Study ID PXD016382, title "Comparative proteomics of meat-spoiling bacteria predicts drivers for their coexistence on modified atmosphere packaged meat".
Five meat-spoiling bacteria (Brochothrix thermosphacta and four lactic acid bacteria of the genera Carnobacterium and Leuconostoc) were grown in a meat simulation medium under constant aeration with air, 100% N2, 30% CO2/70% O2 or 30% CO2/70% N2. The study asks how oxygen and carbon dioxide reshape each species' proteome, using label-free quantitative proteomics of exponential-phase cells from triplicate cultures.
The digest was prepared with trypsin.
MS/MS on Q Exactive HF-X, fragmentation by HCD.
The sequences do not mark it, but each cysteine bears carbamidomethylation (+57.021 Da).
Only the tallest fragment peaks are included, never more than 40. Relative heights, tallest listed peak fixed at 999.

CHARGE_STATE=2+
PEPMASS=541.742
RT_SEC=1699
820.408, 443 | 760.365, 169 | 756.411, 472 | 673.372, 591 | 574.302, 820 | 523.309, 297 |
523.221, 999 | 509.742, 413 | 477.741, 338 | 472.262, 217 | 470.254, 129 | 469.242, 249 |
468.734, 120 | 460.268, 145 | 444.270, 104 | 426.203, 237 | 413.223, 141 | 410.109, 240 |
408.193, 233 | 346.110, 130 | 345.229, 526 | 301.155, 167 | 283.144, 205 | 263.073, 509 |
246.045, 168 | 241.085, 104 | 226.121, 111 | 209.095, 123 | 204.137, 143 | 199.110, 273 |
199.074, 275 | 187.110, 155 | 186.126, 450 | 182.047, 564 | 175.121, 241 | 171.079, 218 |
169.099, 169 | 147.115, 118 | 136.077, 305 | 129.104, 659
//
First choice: DM[Oxidation]M[Oxidation]VNDGIR
Probability: 0.99
Modifications: oxidation on M2 and oxidation on M3 | Monoisotopic mass: 1081.4532 Da | Intensity explained: 39% | Bonds covered: 5 of 8 | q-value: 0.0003 | Order not shown by the fragments: D1-M2, N5-D6, G7-I8
Peaks accounted for: 175.121 [y1] | 345.229 [y3] | 574.302 [y5] | 673.372 [y6] | 820.408 [y7] | 263.073 [b2] | 410.109 [b3] | 756.411 [y7-CH4SO] | 199.074 [b2-CH4SO] | 346.110 [b3-CH4SO] | 509.742 [prec-CH4SO 2+]